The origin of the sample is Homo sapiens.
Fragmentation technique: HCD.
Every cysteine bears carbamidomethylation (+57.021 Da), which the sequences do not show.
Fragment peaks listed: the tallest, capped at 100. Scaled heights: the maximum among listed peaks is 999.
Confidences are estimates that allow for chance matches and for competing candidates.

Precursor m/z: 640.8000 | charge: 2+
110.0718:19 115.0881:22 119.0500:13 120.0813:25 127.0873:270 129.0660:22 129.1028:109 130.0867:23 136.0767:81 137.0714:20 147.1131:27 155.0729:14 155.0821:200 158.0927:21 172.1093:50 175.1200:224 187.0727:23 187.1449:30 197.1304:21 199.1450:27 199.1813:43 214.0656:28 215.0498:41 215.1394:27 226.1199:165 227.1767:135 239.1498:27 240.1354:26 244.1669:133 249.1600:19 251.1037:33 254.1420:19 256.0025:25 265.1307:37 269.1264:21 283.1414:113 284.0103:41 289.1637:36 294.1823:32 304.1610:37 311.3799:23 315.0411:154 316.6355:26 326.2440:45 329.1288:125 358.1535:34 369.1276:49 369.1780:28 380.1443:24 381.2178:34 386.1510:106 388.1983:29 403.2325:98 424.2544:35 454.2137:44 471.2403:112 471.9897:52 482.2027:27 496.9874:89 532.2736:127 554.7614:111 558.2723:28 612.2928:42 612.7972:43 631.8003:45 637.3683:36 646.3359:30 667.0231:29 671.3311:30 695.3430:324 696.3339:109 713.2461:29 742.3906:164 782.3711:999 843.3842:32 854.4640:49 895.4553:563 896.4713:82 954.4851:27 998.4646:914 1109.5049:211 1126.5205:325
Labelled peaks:
175.1200: y1 +R
304.1610: y2 +E
403.2325: y3 +V
532.2736: y4 +E
695.3430: y5 +Y
782.3711: y6 +S
895.4553: y7 +L
226.1199: b2 +PQ
386.1510: b3 +C
158.0927: y1-NH3
369.1276: b3-NH3
482.2027: b4-NH3
358.1535: a3
631.8003: precursor-H2O^2+
380.1443: internal-SYE
136.0767: imm. Y
Peptide call: PQCLSYEVER
Certainty: 90%
Molecular formula: C54H85N15O19S
Precursor error: -1.0 ppm
Matched intensity: 38%
Bond coverage: 8 of 9
Organism: Homo sapiens
Neutral mass: 1279.585 Da